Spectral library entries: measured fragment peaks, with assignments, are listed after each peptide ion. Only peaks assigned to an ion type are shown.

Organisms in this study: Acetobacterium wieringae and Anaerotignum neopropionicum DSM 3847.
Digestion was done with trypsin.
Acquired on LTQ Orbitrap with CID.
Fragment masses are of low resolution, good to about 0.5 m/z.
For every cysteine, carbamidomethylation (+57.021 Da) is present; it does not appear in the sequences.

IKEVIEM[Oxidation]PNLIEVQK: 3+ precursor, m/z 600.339
371.2	14	b3
430.3	47	b7^2
479.1	17	b8^2
503.4	46	y4
535.8	55	b9^2
544.5	83	y9^2
583.2	100	b5
616.3	61	y5
648.7	15	b11^2
665.5	57	y11^2
711.5	13	y6-H2O
729.6	29	y6
818.1	18	b14-H2O^2
827.0	45	b14^2
843.5	15	y7 or y14^2
859.4	48	b7
940.5	67	y8
Confidence: 99%